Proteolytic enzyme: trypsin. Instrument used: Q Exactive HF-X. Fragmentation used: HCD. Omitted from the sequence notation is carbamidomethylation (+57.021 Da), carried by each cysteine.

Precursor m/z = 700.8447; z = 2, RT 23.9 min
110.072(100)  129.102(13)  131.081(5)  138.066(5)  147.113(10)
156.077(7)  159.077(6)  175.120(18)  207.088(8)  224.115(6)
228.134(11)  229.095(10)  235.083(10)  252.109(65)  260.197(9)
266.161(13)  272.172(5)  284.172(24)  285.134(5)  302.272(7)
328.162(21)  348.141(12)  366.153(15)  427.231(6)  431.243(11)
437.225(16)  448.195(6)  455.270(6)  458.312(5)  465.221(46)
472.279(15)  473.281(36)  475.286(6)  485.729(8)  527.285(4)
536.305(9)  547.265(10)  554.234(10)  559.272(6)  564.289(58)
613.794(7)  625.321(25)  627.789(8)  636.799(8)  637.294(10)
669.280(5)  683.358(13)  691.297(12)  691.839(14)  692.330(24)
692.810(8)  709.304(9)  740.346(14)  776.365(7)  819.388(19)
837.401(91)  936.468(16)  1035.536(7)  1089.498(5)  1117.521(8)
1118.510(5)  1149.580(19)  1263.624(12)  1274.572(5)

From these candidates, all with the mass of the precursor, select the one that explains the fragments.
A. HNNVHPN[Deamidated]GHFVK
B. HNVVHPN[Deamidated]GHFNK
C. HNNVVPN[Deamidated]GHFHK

Answer: C (HNNVVPN[Deamidated]GHFHK).

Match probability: 99%
Ion assignments: 110.072 H immonium, 129.102 y1-H2O, 147.113 y1, 224.115 a2, 229.095 NN internal, 235.083 b2-NH3, 252.109 b2, 266.161 y2-H2O, 284.172 y2, 285.134 HF internal, 328.162 NNV internal, 348.141 b3-H2O, 366.153 b3, 427.231 NNVV internal, 431.243 y3, 437.225 a4, 448.195 b4-NH3, 465.221 b4, 485.729 b9++, 547.265 b5-NH3, 554.234 PN[Deamidated]GHF internal, 564.289 b5, 625.321 y5, 627.789 b11++, 691.297 PN[Deamidated]GHFH internal, 691.839 precursor-H2O++, 692.330 precursor-NH3++, 740.346 y6, 776.365 b7, 837.401 y7, 936.468 y8, 1035.536 y9, 1117.521 b10, 1149.580 y10, 1263.624 y11